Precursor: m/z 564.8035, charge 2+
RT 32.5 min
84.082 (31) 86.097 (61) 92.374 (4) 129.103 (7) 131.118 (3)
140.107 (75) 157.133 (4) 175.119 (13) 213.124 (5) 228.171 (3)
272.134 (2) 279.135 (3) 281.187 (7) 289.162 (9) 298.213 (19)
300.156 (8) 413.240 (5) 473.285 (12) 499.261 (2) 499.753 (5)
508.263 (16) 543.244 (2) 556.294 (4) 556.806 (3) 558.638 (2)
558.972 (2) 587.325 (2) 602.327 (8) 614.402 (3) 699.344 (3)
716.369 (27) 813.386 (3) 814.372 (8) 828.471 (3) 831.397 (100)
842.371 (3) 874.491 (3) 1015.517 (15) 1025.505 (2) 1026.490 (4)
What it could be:
1. LK(+56.03)DNEK(+56.03)NR 0.90
Mods: propionylation on K2 and propionylation on K6
Elemental formula: C47H81N15O17
Precursor error: -0.9 ppm
Explained intensity: 67%
Bonds covered: 7 of 7
Species: Homo sapiens
Peak labels:
831.397 y6
86.097 Imm-L/I
716.369 y5
298.213 b2
508.263 y7^2
1015.517 y7
175.119 y1
473.285 y3
289.162 y2
300.156 int. K(+56.03)D
814.372 y6-NH3
602.327 y4
281.187 b2-NH3
413.240 b3
499.753 y7-NH3^2
556.294 parent-NH3^2
813.386 y6-H2O
699.344 y5-NH3
543.244 int. K(+56.03)DNE
499.261 y7-H2O^2
272.134 y2-NH3

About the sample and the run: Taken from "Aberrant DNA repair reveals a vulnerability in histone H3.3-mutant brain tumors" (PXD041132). Sample origin: Homo sapiens. The sample: strain: U2OS; material: cells (histone gel bands from total extract). Proteins were proteolysed with trypsin. Which instrument and fragmentation? Q Exactive HF and HCD.